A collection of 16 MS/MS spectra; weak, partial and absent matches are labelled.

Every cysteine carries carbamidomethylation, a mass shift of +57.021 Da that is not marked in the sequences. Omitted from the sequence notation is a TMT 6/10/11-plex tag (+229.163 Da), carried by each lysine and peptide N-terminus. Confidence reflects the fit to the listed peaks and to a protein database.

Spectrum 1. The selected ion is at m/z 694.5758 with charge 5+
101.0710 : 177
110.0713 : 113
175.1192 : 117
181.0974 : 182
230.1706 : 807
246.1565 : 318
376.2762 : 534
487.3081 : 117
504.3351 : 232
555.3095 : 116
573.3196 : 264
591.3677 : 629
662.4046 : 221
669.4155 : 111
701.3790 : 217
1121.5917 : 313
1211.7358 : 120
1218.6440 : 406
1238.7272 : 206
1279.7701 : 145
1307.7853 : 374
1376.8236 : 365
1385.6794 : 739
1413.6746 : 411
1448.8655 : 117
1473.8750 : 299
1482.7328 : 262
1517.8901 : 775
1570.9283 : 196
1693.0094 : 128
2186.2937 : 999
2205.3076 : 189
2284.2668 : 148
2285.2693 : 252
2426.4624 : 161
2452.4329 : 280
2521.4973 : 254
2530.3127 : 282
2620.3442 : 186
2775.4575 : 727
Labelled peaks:
- 175.1192: y1
- 1279.7701: y9
- 1376.8236: y10
- 1473.8750: y11
- 1570.9283: y12
- 1413.6746: b10
- 1121.5917: b8-H3PO4
- 1218.6440: b9-H3PO4
- 1385.6794: a10
- 101.0710: imm Q
- 110.0713: imm H
- 230.1706: tag ion
Top candidate: VISHDRDS[Phospho]PPPPPPPPPPPQPQPSLKR
Match confidence: 65%
Lower-ranked matches: VIS[Phospho]HDRDSPPPPPPPPPPPQPQPSLKR (confidence 25%)

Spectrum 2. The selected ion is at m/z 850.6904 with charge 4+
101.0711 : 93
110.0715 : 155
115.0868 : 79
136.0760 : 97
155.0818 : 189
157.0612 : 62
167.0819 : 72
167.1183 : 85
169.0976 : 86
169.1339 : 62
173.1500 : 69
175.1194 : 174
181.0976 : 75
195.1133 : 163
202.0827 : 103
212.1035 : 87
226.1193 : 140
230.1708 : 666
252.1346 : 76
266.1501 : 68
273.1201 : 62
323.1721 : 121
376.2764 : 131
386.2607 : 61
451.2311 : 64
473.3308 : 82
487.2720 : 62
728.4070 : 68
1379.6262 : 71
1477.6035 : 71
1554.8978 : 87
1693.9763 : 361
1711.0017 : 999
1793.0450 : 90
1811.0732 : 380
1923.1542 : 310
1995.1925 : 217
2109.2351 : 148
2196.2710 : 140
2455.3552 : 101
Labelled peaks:
- 175.1194: y1
- 728.4070: y6
- 1711.0017: y12
- 1923.1542: y14
- 1477.6035: b13
- 1693.9763: y12-NH3
- 1793.0450: y13-NH3
- 487.2720: b3-H3PO4
- 1379.6262: b13-H3PO4
- 273.1201: int SNA
- 101.0711: imm Q
- 230.1708: tag ion
Top candidate: S[Phospho]TSSTSSGSNSNALVPVSWKRPQLSQR
Match confidence: 30%
Lower-ranked matches: STS[Phospho]STSSGSNSNALVPVSWKRPQLSQR (confidence 10%); ST[Phospho]SSTSSGSNSNALVPVSWKRPQLSQR (confidence 10%)

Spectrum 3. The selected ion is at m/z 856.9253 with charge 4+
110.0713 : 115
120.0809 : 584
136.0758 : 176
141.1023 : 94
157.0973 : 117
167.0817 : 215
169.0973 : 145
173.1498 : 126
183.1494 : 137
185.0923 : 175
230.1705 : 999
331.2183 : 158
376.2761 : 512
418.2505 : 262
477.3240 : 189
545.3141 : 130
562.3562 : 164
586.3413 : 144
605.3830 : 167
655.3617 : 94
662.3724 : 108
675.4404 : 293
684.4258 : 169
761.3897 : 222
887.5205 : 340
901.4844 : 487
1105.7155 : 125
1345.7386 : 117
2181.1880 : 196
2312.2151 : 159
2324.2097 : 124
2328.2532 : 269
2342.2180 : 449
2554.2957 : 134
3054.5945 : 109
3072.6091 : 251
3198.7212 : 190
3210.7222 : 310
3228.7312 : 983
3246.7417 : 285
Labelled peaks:
- 376.2761: y1
- 562.3562: y2
- 675.4404: y3
- 887.5205: y5
- 331.2183: b1
- 418.2505: b2
- 586.3413: b4
- 901.4844: b7
- 655.3617: b5-H2O
- 120.0809: imm F
- 230.1705: tag ion
Top candidate: TSPASLDFPES[Phospho]QKSSRGGS[Phospho]PDLWK
Match confidence: 25%
Lower-ranked matches: TSPASLDFPESQKS[Phospho]SRGGS[Phospho]PDLWK (confidence 25%); TSPASLDFPESQKSS[Phospho]RGGS[Phospho]PDLWK (confidence 20%); TSPASLDFPES[Phospho]QKS[Phospho]SRGGSPDLWK (confidence 5%)

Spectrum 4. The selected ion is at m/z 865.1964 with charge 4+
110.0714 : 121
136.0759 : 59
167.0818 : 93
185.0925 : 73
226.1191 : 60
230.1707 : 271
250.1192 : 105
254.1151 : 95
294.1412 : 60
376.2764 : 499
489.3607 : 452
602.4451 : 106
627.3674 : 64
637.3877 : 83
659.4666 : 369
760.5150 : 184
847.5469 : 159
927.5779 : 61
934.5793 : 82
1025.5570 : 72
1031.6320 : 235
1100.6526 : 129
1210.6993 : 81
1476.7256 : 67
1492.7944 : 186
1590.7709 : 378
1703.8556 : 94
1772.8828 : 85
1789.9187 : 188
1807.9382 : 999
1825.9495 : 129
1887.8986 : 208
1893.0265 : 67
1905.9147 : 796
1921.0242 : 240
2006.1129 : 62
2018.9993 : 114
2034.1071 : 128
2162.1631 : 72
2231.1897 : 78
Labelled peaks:
- 376.2764: y1
- 489.3607: y2
- 602.4451: y3
- 659.4666: y4
- 760.5150: y5
- 847.5469: y6
- 934.5793: y7
- 1031.6320: y8
- 1025.5570: b4
- 1476.7256: b9
- 1590.7709: b10
- 1703.8556: b11
- 1905.9147: b13
- 2018.9993: b14
- 1100.6526: y9-H3PO4
- 927.5779: b4-H3PO4
- 1492.7944: b10-H3PO4
- 1772.8828: b12-H2O
- 1807.9382: b13-H3PO4
- 1887.8986: b13-H2O
- 1921.0242: b14-H3PO4
- 2034.1071: b15-H3PO4
- 2162.1631: b16-H3PO4
- 167.0818: int PS-H2O
- 185.0925: int PS
- 136.0759: imm Y
- 230.1707: tag ion
Top candidate: KRS[Phospho]DSSGGYNLSDIIQS[Phospho]PSSTGLLK
Match confidence: 75%
Lower-ranked matches: KRSDSS[Phospho]GGYNLSDIIQS[Phospho]PSSTGLLK (confidence 10%); KRSDS[Phospho]SGGYNLSDIIQS[Phospho]PSSTGLLK (confidence 10%)

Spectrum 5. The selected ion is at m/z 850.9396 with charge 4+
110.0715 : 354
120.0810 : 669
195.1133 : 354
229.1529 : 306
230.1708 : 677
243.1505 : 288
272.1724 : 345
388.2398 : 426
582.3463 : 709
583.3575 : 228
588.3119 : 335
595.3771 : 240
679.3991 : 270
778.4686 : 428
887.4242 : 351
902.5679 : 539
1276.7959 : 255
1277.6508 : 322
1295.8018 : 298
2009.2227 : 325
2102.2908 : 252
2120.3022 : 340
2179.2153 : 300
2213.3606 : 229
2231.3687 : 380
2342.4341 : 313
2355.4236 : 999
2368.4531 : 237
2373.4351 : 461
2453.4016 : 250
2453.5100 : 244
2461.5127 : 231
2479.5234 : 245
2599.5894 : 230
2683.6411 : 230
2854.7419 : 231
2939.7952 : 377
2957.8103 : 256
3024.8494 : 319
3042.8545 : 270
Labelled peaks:
- 588.3119: y5
- 887.4242: y8
- 388.2398: b2
- 582.3463: b4
- 679.3991: b5
- 778.4686: b6
- 1277.6508: y12-H3PO4
- 120.0810: imm F
- 230.1708: tag ion
Top candidate: GTPPPVFT[Phospho]PPLPKGTPPLT[Phospho]PSDSPQTR
Match confidence: 65%
Lower-ranked matches: GTPPPVFTPPLPKGT[Phospho]PPLT[Phospho]PSDSPQTR (confidence 15%); GTPPPVFT[Phospho]PPLPKGT[Phospho]PPLTPSDSPQTR (confidence 10%)

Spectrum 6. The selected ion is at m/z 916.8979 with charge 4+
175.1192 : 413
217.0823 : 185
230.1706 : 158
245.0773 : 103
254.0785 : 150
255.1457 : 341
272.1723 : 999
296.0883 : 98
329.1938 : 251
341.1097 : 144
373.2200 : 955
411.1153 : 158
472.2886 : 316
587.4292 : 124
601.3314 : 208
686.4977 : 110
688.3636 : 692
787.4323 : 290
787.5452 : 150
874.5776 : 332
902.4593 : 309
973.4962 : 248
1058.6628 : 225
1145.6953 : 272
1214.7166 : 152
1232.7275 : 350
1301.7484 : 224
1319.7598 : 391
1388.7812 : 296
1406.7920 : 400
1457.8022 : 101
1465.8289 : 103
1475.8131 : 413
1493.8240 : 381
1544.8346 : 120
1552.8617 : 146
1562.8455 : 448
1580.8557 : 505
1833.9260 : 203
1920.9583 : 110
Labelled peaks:
- 175.1192: y1
- 272.1723: y2
- 373.2200: y3
- 472.2886: y4
- 601.3314: y5
- 688.3636: y6
- 787.4323: y7
- 902.4593: y8
- 973.4962: y9
- 587.4292: b1
- 686.4977: b2
- 787.5452: b3
- 874.5776: b4
- 1058.6628: b6
- 1145.6953: b7
- 1232.7275: b8
- 1319.7598: b9
- 1406.7920: b10
- 1493.8240: b11
- 1580.8557: b12
- 255.1457: y2-NH3
- 1214.7166: b8-H2O
- 1301.7484: b9-H2O
- 1388.7812: b10-H2O
- 1475.8131: b11-H2O
- 1562.8455: b12-H2O
- 1465.8289: a11
- 1552.8617: a12
- 217.0823: int SE
- 245.0773: int DE
- 230.1706: tag ion
Top candidate: KVTSPSSSSSSSSS[Phospho]DSES[Phospho]DDEADVSEVTPR
Match confidence: 25%
Lower-ranked matches: KVTSPSSSSSSSSS[Phospho]DS[Phospho]ESDDEADVSEVTPR (confidence 20%); KVTSPSSSSSSSSSDS[Phospho]ES[Phospho]DDEADVSEVTPR (confidence 15%); KVTSPSSSSSSSS[Phospho]S[Phospho]DSESDDEADVSEVTPR (confidence 10%)

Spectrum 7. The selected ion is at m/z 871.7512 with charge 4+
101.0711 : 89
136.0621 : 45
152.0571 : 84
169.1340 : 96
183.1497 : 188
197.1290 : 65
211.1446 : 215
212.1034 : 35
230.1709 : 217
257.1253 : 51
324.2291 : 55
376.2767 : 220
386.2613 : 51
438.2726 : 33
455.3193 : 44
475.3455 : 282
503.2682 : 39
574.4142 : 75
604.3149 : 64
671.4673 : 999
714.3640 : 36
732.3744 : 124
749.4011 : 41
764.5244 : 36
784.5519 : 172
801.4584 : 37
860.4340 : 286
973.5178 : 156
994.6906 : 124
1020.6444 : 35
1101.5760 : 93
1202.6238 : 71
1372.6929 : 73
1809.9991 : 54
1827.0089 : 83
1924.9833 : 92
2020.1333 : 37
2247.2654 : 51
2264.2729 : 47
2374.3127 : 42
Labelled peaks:
- 376.2767: y1
- 475.3455: y2
- 574.4142: y3
- 671.4673: y4
- 784.5519: y5
- 994.6906: y7
- 503.2682: b3
- 604.3149: b4
- 732.3744: b5
- 860.4340: b6
- 973.5178: b7
- 1101.5760: b8
- 1202.6238: b9
- 1924.9833: b13
- 714.3640: b5-H2O
- 1372.6929: b11-H3PO4
- 1827.0089: b13-H3PO4
- 2264.2729: b17-H3PO4
- 169.1340: int PV-CO
- 183.1497: int PL-CO
- 197.1290: int PV
- 211.1446: int PL
- 257.1253: int QQ
- 324.2291: int PIL
- 438.2726: int PLVQ
- 455.3193: int PK
- 764.5244: int PKPLV
- 101.0711: imm Q
- 230.1709: tag ion
Top candidate: EGSTQQLQTTS[Phospho]PKPLVQQPILPVVK
Match confidence: 85%
Lower-ranked matches: EGSTQQLQTT[Phospho]SPKPLVQQPILPVVK (confidence 15%)

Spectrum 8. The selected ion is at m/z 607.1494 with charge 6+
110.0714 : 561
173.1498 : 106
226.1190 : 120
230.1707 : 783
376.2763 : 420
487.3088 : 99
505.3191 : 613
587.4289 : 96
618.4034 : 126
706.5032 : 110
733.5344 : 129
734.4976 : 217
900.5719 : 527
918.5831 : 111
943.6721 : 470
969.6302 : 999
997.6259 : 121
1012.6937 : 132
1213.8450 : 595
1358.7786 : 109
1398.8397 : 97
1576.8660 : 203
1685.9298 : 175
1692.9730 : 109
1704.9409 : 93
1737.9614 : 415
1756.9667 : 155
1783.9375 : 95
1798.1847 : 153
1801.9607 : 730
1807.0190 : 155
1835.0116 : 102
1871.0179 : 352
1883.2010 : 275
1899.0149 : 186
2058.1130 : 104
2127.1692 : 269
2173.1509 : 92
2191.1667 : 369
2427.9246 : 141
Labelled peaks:
- 376.2763: y1
- 733.5344: y2
- 943.6721: y4
- 587.4289: b1
- 734.4976: b2
- 918.5831: b4
- 1012.6937: y5-H3PO4
- 900.5719: b4-H2O
- 997.6259: b5-H2O
- 1576.8660: b11-H2O
- 706.5032: a2
- 110.0714: imm H
- 230.1707: tag ion
Top candidate: KFPSPPHSSNGHS[Phospho]PQDTSTS[Phospho]PIKK
Match confidence: 35%
Lower-ranked matches: KFPSPPHS[Phospho]SNGHSPQDTSTS[Phospho]PIKK (confidence 15%); KFPSPPHSS[Phospho]NGHSPQDTSTS[Phospho]PIKK (confidence 10%); KFPS[Phospho]PPHSSNGHSPQDTSTS[Phospho]PIKK (confidence 5%)

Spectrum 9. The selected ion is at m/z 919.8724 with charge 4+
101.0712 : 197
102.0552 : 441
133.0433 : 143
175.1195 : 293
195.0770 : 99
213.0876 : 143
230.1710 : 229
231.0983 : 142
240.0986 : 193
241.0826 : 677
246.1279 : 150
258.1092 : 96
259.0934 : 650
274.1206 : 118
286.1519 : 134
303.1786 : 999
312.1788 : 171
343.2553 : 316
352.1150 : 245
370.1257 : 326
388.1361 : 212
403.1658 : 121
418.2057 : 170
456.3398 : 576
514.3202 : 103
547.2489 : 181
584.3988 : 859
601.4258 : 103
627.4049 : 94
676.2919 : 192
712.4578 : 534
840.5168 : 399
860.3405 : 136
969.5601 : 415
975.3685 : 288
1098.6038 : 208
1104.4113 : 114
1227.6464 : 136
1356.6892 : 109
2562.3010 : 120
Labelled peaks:
- 175.1195: y1
- 303.1786: y2
- 418.2057: y3
- 547.2489: y4
- 676.2919: y5
- 343.2553: b1
- 456.3398: b2
- 584.3988: b3
- 712.4578: b4
- 840.5168: b5
- 969.5601: b6
- 1098.6038: b7
- 1227.6464: b8
- 1356.6892: b9
- 286.1519: y2-NH3
- 860.3405: y7-H3PO4
- 975.3685: y8-H3PO4
- 1104.4113: y9-H3PO4
- 231.0983: int EE-CO
- 240.0986: int QE-H2O
- 241.0826: int EE-H2O
- 246.1279: int CL-CO
- 258.1092: int QE
- 259.0934: int EE
- 274.1206: int CL
- 370.1257: int EEE-H2O
- 388.1361: int EEE
- 403.1658: int CLE
- 101.0712: imm Q
- 102.0552: imm E
- 133.0433: imm C(cam)
- 230.1710: tag ion
Top candidate: LLQQQEEEEACLEEEEEEEDS[Phospho]DEEDQR
Match confidence: 99%
Lower-ranked matches: n/a

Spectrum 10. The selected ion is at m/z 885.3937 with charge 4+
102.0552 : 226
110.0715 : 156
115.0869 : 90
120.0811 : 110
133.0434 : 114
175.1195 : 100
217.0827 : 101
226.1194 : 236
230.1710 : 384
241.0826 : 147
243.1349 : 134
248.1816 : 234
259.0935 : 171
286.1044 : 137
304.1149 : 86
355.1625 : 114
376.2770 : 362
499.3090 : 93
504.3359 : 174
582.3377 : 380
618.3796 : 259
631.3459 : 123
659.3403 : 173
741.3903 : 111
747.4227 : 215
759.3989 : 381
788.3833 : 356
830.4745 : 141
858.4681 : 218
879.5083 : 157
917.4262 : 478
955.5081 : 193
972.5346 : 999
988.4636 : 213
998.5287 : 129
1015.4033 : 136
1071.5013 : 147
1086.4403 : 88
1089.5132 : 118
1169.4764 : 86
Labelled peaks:
- 376.2770: y1
- 504.3359: y2
- 618.3796: y3
- 747.4227: y4
- 972.5346: y6
- 1015.4033: b6
- 1086.4403: b7
- 955.5081: y6-NH3
- 499.3090: b3-H3PO4
- 659.3403: b4-H3PO4
- 788.3833: b5-H3PO4
- 917.4262: b6-H3PO4
- 988.4636: b7-H3PO4
- 1089.5132: b8-H3PO4
- 1169.4764: b8-H2O
- 217.0827: int DT
- 226.1194: int PQ
- 241.0826: int EE-H2O
- 243.1349: int LE
- 259.0935: int EE
- 286.1044: int SDT-H2O
- 304.1149: int SDT
- 355.1625: int EPQ
- 102.0552: imm E
- 133.0434: imm C(cam)
- 230.1710: tag ion
Top candidate: SIS[Phospho]CEEATCSDTSESILEEEPQENQK
Match confidence: 60%
Lower-ranked matches: S[Phospho]ISCEEATCSDTSESILEEEPQENQK (confidence 30%)

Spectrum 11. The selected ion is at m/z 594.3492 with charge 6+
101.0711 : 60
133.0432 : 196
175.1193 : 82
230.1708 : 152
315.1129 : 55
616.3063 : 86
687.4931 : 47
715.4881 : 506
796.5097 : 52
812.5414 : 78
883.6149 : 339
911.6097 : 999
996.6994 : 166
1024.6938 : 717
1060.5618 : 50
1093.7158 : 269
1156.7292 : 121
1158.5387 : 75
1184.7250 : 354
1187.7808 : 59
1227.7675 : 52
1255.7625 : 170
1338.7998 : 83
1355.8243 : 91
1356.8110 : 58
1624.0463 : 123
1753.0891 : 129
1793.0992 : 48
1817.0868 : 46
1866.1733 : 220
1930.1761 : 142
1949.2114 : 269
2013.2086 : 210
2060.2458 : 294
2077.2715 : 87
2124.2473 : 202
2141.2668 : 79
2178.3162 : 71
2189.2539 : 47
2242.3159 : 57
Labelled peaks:
- 175.1193: y1
- 1817.0868: y11
- 1930.1761: y12
- 715.4881: b3
- 812.5414: b4
- 911.6097: b5
- 1024.6938: b6
- 1184.7250: b7
- 1255.7625: b8
- 1356.8110: b9
- 1624.0463: y10-CH4SO
- 1753.0891: y11-CH4SO
- 1866.1733: y12-CH4SO
- 2013.2086: y13-CH4SO
- 2141.2668: y14-CH4SO
- 2242.3159: y15-CH4SO
- 1338.7998: b9-H2O
- 687.4931: a3
- 883.6149: a5
- 996.6994: a6
- 1156.7292: a7
- 1227.7675: a8
- 101.0711: imm Q
- 133.0432: imm C(cam)
- 230.1708: tag ion
Top candidate: AGKPVICATQM[Oxidation]LESM[Oxidation]IKKPRPTR
Match confidence: 90%
Lower-ranked matches: n/a

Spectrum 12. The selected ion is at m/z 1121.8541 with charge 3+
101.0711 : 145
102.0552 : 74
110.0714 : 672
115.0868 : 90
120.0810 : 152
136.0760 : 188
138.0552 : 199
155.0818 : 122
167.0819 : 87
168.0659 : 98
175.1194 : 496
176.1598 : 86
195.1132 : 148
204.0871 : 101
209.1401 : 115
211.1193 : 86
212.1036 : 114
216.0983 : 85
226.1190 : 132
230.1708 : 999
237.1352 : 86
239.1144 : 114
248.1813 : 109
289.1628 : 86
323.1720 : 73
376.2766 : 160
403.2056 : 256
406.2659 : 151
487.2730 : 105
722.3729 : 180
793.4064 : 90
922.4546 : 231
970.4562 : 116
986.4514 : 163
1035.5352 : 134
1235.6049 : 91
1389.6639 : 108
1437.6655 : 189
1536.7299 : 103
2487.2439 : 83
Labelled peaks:
- 175.1194: y1
- 289.1628: y2
- 403.2056: y3
- 1235.6049: y11
- 1437.6655: y13
- 1536.7299: y14
- 986.4514: b6
- 722.3729: b4-CH4SO
- 793.4064: b5-CH4SO
- 922.4546: b6-CH4SO
- 1035.5352: b7-CH4SO
- 101.0711: imm Q
- 102.0552: imm E
- 110.0714: imm H
- 120.0810: imm F
- 230.1708: tag ion
Top candidate: M[Oxidation]FFDAELSQM[Oxidation]QTHVSDTSVVLSMDNNR
Match confidence: 90%
Lower-ranked matches: n/a

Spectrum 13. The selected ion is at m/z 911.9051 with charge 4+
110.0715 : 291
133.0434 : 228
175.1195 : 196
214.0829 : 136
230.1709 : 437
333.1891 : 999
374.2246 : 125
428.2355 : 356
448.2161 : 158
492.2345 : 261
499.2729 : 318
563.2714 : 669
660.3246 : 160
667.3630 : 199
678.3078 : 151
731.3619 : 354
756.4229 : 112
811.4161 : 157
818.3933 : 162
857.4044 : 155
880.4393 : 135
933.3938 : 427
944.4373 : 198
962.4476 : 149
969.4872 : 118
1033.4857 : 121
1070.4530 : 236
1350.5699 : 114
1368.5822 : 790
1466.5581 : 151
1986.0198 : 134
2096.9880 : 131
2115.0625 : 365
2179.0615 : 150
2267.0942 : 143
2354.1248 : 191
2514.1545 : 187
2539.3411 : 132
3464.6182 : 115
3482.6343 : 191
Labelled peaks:
- 175.1195: y1
- 333.1891: y3
- 448.2161: y4
- 678.3078: y6
- 1466.5581: y14
- 492.2345: b2
- 563.2714: b3
- 660.3246: b4
- 731.3619: b5
- 818.3933: b6
- 962.4476: b8
- 1033.4857: b9
- 2179.0615: b17
- 933.3938: y9-H3PO4
- 1070.4530: y10-H3PO4
- 1368.5822: y14-H3PO4
- 2096.9880: y18-H3PO4
- 2267.0942: y20-H3PO4
- 2354.1248: y21-H3PO4
- 2514.1545: y22-H3PO4
- 428.2355: b2-CH4SO
- 499.2729: b3-CH4SO
- 667.3630: b5-CH4SO
- 811.4161: b7-CH4SO
- 857.4044: b7-H2O
- 944.4373: b8-H2O
- 969.4872: b9-CH4SO
- 1986.0198: b16-CH4SO
- 2115.0625: b17-CH4SO
- 110.0715: imm H
- 133.0434: imm C(cam)
- 230.1709: tag ion
Top candidate: M[Oxidation]DAPASGSACSGLNKQEPGGSHGS[Phospho]ETEDTGR
Match confidence: 98%
Lower-ranked matches: n/a

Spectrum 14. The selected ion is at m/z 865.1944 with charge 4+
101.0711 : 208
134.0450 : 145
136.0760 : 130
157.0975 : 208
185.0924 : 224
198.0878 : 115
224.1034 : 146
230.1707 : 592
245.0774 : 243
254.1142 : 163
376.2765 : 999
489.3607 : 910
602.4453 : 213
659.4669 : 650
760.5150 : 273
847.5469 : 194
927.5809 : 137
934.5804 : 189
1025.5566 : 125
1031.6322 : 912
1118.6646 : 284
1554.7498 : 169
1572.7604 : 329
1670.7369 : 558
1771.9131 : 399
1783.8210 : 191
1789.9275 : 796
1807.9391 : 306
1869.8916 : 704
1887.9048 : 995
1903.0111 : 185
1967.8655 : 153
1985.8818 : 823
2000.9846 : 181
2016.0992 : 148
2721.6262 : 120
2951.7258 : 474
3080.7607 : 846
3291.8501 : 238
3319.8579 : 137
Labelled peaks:
- 376.2765: y1
- 489.3607: y2
- 602.4453: y3
- 659.4669: y4
- 760.5150: y5
- 847.5469: y6
- 934.5804: y7
- 1031.6322: y8
- 1118.6646: y9
- 1025.5566: b4
- 1670.7369: b10
- 1783.8210: b11
- 1985.8818: b13
- 927.5809: b4-H3PO4
- 1572.7604: b10-H3PO4
- 1887.9048: b13-H3PO4
- 1967.8655: b13-H2O
- 2000.9846: b14-H3PO4
- 157.0975: int SP-CO
- 185.0924: int SP
- 101.0711: imm Q
- 136.0760: imm Y
- 230.1707: tag ion
Top candidate: KRS[Phospho]DSS[Phospho]GGYNLSDIIQSPSSTGLLK
Match confidence: 50%
Lower-ranked matches: KRS[Phospho]DS[Phospho]SGGYNLSDIIQSPSSTGLLK (confidence 40%)

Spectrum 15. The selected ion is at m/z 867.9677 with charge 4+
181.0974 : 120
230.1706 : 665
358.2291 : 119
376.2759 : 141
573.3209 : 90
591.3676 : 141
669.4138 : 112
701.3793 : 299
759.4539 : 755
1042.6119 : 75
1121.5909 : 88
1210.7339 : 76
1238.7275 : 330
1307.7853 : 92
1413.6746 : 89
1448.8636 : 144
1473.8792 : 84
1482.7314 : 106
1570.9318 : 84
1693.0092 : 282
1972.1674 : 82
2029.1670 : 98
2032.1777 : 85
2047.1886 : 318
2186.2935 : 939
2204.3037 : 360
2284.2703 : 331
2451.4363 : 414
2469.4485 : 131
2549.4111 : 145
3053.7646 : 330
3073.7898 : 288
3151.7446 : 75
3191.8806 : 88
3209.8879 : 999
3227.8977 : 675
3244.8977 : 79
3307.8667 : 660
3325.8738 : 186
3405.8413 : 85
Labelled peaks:
- 1473.8792: y11
- 1570.9318: y12
- 1413.6746: b10
- 1121.5909: b8-H3PO4
- 230.1706: tag ion
Top candidate: VISHDRDS[Phospho]PPPPPPPPPPPQPQPSLKR
Match confidence: 45%
Lower-ranked matches: VIS[Phospho]HDRDSPPPPPPPPPPPQPQPSLKR (confidence 10%)

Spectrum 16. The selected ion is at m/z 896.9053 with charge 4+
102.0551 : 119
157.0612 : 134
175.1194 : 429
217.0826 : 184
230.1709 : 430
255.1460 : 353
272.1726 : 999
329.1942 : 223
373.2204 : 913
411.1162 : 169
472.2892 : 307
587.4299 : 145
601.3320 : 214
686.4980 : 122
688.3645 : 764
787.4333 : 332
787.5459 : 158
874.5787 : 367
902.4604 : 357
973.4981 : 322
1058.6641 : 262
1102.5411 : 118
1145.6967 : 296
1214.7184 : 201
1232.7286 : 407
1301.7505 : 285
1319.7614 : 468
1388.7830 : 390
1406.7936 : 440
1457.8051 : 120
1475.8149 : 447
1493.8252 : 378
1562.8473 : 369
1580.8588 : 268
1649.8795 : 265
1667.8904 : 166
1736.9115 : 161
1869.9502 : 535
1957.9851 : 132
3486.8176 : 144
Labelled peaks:
- 175.1194: y1
- 272.1726: y2
- 373.2204: y3
- 472.2892: y4
- 601.3320: y5
- 688.3645: y6
- 787.4333: y7
- 902.4604: y8
- 973.4981: y9
- 1102.5411: y10
- 587.4299: b1
- 686.4980: b2
- 787.5459: b3
- 874.5787: b4
- 1058.6641: b6
- 1145.6967: b7
- 1232.7286: b8
- 1319.7614: b9
- 1406.7936: b10
- 1493.8252: b11
- 1580.8588: b12
- 1667.8904: b13
- 1869.9502: b15
- 255.1460: y2-NH3
- 1214.7184: b8-H2O
- 1301.7505: b9-H2O
- 1388.7830: b10-H2O
- 1475.8149: b11-H2O
- 1562.8473: b12-H2O
- 1649.8795: b13-H2O
- 1736.9115: b14-H2O
- 217.0826: int SE
- 102.0551: imm E
- 230.1709: tag ion
Top candidate: KVTSPSSSSSSSSSDSES[Phospho]DDEADVSEVTPR
Match confidence: 60%
Lower-ranked matches: KVTSPSSSSSSSSSDS[Phospho]ESDDEADVSEVTPR (confidence 25%); KVTSPSSSSSSSSS[Phospho]DSESDDEADVSEVTPR (confidence 10%)

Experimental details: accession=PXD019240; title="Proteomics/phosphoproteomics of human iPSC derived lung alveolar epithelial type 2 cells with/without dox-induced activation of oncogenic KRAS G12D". Sample from Homo sapiens. Peptides were generated by digestion with trypsin. These spectra were measured on Q Exactive HF-X. Fragment m/z values are singly charged equivalents where a charge could be assigned, and as recorded otherwise.